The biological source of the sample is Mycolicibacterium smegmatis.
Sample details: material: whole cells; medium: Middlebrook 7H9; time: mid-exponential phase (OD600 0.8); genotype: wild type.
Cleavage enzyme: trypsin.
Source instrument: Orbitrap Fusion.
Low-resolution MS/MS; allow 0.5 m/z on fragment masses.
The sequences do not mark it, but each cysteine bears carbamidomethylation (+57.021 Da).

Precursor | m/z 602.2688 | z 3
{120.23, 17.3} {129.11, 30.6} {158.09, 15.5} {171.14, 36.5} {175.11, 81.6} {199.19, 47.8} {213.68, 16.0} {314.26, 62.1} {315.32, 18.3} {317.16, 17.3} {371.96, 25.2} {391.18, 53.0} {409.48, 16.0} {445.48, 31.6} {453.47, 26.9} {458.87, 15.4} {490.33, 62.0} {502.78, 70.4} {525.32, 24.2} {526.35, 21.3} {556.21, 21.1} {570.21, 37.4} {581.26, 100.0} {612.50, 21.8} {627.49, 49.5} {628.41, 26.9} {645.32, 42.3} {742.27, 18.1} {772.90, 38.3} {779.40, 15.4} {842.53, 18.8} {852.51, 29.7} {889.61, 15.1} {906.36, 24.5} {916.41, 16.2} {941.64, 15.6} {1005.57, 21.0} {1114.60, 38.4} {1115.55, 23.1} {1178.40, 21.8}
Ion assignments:
175.11: y1 +R
391.18: y3 +TD
490.33: y4 +V
627.49: y5 +H
314.26: y5++
742.27: y6 +D
371.96: y6++
889.61: y7 +F
445.48: y7++
502.78: y8++ +D
772.90: y13++
916.41: b8
458.87: b8++
1178.40: b10 +FD
158.09: y1-NH3
120.23: imm(F)
628.41: y5 13C
Best candidate: LM[+15.9949]GRDPDDFDHVTDR, high, 99%
Mods: oxidation on M2
Intensity explained: 48%
Protein's organism: Mycolicibacterium smegmatis
Residues the ladder does not order: L1-M2, G3-D7, T13-D14